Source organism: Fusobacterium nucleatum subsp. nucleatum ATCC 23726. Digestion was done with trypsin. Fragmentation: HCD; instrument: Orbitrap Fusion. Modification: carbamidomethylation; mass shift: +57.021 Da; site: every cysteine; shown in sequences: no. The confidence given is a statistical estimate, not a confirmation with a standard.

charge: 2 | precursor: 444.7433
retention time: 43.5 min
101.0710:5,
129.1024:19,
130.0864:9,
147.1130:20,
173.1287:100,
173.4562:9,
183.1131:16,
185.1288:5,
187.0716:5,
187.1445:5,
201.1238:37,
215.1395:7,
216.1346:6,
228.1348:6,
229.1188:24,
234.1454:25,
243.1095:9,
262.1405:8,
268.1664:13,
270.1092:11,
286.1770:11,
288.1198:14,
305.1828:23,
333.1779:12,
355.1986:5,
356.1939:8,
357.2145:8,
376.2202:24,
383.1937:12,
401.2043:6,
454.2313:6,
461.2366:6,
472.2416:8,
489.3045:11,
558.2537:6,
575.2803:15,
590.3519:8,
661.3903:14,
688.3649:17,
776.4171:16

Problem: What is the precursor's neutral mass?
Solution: Multiplying (m/z − 1.00728) by 2 gives a neutral mass of 887.472 Da.

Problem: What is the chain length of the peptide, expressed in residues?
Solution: Residues: 8.

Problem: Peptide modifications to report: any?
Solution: No, nothing to report.

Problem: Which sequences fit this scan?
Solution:
1. SLLNQADK (firm)

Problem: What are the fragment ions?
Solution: 147.1130: y1, 262.1405: y2, 333.1779: y3, 461.2366: y4, 575.2803: y5, 688.3649: y6, 201.1238: b2, 129.1024: y1-H2O, 130.0864: y1-NH3, 558.2537: y5-NH3, 183.1131: b2-H2O, 173.1287: a2, 187.0716: internal AD, 228.1348: internal LN, 243.1095: internal NQ, 356.1939: internal LNQ, 101.0710: Q immonium
Likely co-fragmented peptide: IDATLAASK (2+), giving 229.1188: b2, 234.1454: y2, 305.1828: y3, 376.2202: y4, 401.2043: b4, 489.3045: y5, 590.3519: y6, 661.3903: y7, 776.4171: y8